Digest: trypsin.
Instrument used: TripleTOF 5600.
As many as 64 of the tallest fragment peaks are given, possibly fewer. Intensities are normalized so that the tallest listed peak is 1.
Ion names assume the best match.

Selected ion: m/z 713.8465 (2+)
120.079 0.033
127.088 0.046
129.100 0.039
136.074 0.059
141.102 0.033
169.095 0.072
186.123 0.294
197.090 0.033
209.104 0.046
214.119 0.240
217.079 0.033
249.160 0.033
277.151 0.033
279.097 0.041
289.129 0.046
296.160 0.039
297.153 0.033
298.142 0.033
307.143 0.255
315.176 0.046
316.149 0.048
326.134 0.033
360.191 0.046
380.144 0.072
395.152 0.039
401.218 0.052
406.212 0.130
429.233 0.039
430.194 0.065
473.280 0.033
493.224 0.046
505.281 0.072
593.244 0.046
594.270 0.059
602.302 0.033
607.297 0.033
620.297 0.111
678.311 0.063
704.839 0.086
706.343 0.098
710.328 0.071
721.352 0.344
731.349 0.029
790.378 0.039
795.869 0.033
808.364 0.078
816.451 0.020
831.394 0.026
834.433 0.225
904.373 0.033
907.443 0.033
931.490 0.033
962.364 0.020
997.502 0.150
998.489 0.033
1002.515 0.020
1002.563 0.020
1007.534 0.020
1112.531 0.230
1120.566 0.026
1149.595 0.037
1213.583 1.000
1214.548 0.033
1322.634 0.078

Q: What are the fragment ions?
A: y2 307.143, y3 406.212, y4 505.281, y5 620.297, y6 721.352, y7 834.433, y8 997.502, y9 1112.531, y10 1213.583, y10(2+) 607.297, b2 214.119, b4 430.194, b6 706.343, b10 1120.566, y5-H2O 602.302, b2-NH3 197.090, b3-H2O 297.153, b3-NH3 298.142, a2 186.123, precursor-H2O(2+) 704.839, internal-DY 279.097, internal-VTD 316.149, internal-TDY 380.144, internal-ITDV 429.233, immonium Y 136.074

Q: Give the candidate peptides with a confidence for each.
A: NVTDYITDVVC[Carbamidomethyl]K (almost certain, 99%)